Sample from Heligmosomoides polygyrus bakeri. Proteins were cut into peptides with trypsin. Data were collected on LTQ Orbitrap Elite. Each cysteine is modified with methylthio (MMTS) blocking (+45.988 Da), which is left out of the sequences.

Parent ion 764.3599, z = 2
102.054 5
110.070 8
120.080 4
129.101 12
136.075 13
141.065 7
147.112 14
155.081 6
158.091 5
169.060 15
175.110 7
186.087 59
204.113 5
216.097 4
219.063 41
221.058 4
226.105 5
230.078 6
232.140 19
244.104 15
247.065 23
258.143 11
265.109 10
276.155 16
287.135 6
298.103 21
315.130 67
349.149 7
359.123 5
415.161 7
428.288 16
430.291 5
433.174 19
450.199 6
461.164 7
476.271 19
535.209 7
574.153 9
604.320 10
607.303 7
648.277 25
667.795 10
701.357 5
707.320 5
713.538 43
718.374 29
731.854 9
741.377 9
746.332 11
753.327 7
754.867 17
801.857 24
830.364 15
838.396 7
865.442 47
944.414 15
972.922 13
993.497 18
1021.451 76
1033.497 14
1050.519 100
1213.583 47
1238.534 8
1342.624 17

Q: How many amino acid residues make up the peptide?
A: Peptide length = 13 residues.

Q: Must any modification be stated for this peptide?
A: No, nothing to report.

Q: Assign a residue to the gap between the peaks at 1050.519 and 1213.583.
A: The difference is 163.064, which corresponds to tyrosine (Y), residue mass 163.063.

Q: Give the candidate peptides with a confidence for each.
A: ANEYGQFNQSIEK
Reliability: confident

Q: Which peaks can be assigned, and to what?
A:
| m/z | ion |
|---|---|
| 1050.519 | y9 |
| 315.130 | b3 |
| 186.087 | b2 |
| 1213.583 | y10 |
| 865.442 | y7 |
| 718.374 | y6 |
| 298.103 | b3-NH3 |
| 476.271 | y4 |
| 993.497 | y8 |
| 1342.624 | y11 |
| 276.155 | y2 |
| 169.060 | b2-NH3 |
| 147.112 | y1 |
| 1033.497 | y9-NH3 |
| 136.075 | imm(Y) |
| 129.101 | y1-H2O |
| 258.143 | y2-H2O |
| 535.209 | b5 |
| 461.164 | b4-NH3 |
| 349.149 | int YGQ |
| 287.135 | a3 |
| 158.091 | a2 |
| 102.054 | imm(E) |
| 120.080 | imm(F) |
| 216.097 | int QS |

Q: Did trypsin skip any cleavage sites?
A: No missed cleavages.

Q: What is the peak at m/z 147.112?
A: The ion observed at m/z 147.112 is y1. It represents the last residue (K), charge 1+.

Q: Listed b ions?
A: b2, b3 and b5.